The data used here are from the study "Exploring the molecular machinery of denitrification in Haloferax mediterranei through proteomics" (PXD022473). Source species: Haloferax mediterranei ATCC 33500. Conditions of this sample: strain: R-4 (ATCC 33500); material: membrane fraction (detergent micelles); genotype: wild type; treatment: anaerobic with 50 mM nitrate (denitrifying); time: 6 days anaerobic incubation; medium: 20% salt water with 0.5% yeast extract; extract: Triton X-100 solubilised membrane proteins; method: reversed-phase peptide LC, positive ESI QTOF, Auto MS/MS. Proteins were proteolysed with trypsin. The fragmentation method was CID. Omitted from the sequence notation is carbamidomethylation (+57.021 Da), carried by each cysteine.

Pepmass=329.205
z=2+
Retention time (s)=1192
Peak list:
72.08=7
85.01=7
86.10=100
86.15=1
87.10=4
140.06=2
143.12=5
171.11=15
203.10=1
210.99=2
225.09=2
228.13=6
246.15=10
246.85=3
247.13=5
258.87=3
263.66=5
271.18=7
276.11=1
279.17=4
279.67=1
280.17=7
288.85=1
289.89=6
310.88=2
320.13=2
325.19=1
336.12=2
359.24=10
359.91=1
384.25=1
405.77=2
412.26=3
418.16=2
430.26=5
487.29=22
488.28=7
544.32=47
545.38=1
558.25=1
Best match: LGGALAR [0.95]
PTMs: none
Elemental formula: C28H52N10O8
Calculated monoisotopic mass: 656.3970 Da
Cleavages seen: 5 of 6
Source protein: Transcription antitermination protein (HFX_0025, I3R0K9)
Location: 108-114
Organism: Haloferax mediterranei
Order not shown by the fragments: A6-R7
Interpreted peaks: 86.10 = Imm-L/I | 143.12 = a2 | 171.11 = b2 | 228.13 = b3 | 246.15 = y2 | 359.24 = y3 | 412.26 = b5 | 487.29 = y5 | 544.32 = y6